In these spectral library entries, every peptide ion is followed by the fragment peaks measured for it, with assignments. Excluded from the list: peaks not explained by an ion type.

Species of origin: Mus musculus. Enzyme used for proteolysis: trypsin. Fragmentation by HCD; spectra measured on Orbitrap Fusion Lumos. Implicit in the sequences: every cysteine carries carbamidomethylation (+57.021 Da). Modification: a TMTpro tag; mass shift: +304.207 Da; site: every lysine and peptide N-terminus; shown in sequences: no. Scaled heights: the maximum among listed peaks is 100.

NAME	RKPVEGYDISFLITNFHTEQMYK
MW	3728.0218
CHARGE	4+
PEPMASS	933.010
MZ	Abundance	assignment
110.071	77	imm(H)
120.081	48	imm(F)
136.076	20	imm(Y)
216.098	9	internal TN
239.114	9	internal HT
305.215	29	intact tag
451.320	84	y1
518.637	11	b8^3+
585.343	9	b10^3+
609.895	17	b5^2+
614.384	63	y2
620.822	14	y7^2+
634.365	22	b11^3+
672.060	24	b12^3+
709.753	11	b13^3+
745.425	41	y3
777.451	82	b8^2+
833.993	25	b9^2+
849.445	9	y11-H2O^2+
856.460	20	y4-NH3
868.506	25	b10-H2O^2+
873.484	29	y4
877.509	50	b10^2+
928.515	9	p-H2O^4+
928.763	19	p-NH3^4+
929.022	14	p-NH3^4+ isotope
942.036	25	b11-H2O^2+
951.044	68	b11^2+
1002.526	31	y5
1007.586	100	b12^2+
1064.127	30	b13^2+
1103.572	47	y6
1105.650	15	b14-H2O^2+
1114.649	9	b14^2+
1115.142	14	b14^2+ isotope
1162.670	12	b15-H2O^2+
1171.675	32	b15^2+
1240.637	13	y7
1245.210	18	b16^2+
Conf.: 0.99